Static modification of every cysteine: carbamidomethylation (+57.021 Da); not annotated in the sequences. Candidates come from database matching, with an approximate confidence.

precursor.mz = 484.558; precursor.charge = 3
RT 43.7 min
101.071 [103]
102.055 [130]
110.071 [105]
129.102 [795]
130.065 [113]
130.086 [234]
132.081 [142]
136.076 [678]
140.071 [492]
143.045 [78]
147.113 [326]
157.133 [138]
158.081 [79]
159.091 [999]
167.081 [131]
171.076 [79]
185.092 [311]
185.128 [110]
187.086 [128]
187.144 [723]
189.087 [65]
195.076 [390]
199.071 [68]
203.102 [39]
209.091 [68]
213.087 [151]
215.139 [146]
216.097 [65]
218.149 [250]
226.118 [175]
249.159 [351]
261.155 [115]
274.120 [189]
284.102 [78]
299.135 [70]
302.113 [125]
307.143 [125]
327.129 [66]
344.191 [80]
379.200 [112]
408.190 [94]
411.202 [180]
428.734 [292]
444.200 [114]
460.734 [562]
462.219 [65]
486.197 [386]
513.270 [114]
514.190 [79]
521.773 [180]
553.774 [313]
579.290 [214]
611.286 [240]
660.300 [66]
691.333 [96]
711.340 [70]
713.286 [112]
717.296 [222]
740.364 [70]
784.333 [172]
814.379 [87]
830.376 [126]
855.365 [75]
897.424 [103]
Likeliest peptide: ETDWVRQEM(ox)NK
How sure: confident, 99%
Modified residues: oxidation on M9 | Molecular formula: C60H94N18O22S | Calculated mass: 1450.6511 Da | Share of listed intensity explained: 42% | Cleavages seen: 7 of 10 | Measured neutral mass: 1450.652 Da | Order taken from the database: E1-T2, R6-E8
Interpreted peaks: 147.113 y1+, 261.155 y2+, 408.190 y3+, 411.202 y6++, 460.734 y7++, 553.774 y8++, 611.286 y9++, 129.102 y1-H2O+, 130.086 y1-NH3+, 344.191 y3-CH4SO+, 379.200 y6-CH4SO++, 428.734 y7-CH4SO++, 521.773 y8-CH4SO++, 579.290 y9-CH4SO++, 213.087 b2-H2O+, 514.190 b4-H2O+, 897.424 b7-H2O+, 102.055 a1+, 203.102 a2+, 101.071 imm(Q), 159.091 imm(W)

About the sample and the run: The sample was digested using trypsin. The experiment used Q Exactive Plus as its mass spectrometer.